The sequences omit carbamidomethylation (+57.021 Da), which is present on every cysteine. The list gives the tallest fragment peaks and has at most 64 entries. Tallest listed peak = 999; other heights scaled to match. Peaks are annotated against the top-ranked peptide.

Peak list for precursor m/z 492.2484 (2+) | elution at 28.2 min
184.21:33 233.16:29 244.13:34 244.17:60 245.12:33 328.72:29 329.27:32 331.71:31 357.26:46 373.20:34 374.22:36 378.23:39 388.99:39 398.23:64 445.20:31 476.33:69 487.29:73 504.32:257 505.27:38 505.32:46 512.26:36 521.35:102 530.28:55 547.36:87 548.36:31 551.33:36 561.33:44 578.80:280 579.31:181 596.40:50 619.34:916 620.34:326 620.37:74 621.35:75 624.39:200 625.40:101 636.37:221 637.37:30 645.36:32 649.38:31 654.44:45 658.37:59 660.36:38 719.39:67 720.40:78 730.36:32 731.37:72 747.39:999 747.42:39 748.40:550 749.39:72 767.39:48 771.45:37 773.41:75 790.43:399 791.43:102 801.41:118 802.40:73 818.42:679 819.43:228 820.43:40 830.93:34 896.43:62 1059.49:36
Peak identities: 896.43 is y7; 244.17 is b2; 357.26 is b3; 504.32 is b4; 619.34 is b5; 747.39 is b6; 818.42 is b7; 487.29 is b4-NH3; 730.36 is b6-NH3; 801.41 is b7-NH3; 329.27 is a3; 476.33 is a4; 505.27 is b4 iso1; 620.34 is b5 iso1; 802.40 is b7-NH3 iso1; 819.43 is b7 iso1
Possible identities:
  SRLFDQAF - confident
PTMs: none; Calculated mass: 982.4872 Da; Mass error: -5.1 ppm; Matched intensity: 50%; From protein: Heat shock protein beta-1 (HSPB1, P04792); Position in protein: 26-33; Organism: Homo sapiens

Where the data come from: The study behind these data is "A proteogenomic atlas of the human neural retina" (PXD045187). The sample was sourced from Homo sapiens. Protease: chymotrypsin. The spectra were recorded on timsTOF Pro 2. Fragment tolerance: 0.5 m/z.